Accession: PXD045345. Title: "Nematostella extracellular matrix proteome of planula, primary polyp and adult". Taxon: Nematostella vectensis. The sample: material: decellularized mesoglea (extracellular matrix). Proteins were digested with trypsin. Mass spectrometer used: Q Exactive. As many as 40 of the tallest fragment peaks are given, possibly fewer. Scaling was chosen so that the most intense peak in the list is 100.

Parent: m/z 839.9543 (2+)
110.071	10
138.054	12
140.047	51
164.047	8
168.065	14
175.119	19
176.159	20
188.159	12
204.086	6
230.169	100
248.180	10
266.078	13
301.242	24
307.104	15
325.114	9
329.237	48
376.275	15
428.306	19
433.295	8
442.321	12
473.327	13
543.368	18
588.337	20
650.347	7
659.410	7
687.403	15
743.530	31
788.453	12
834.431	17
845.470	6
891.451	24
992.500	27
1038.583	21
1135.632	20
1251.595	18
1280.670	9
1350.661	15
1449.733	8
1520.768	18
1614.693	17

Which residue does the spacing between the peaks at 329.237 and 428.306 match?
The step is 99.069; valine (V) has residue mass 99.068 and matches it.

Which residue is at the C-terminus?
K (lysine).

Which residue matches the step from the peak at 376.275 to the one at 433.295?
Gap: 57.020 | Match: glycine (G) | Residue mass: 57.021

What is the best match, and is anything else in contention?
(tmt)-VVC(cam)VTGPSGC(cam)GK(tmt), 99%

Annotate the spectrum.
376.275 y_1; 433.295 y_2; 650.347 y_4; 834.431 y_6; 891.451 y_7; 992.500 y_8; 1251.595 y_10; 1350.661 y_11; 329.237 b_1; 428.306 b_2; 588.337 b_3; 687.403 b_4; 788.453 b_5; 845.470 b_6; 301.242 a_1; 659.410 a_4; 230.169 intact tag

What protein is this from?
Dynein heavy chain (NEMVEDRAFT_v1g97748, A7RYI0), residues 422 to 433.

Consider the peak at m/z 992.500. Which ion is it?
The m/z 992.500 peak is y_8, meaning the last 8 residues (TGPSGCGK), charge 1+.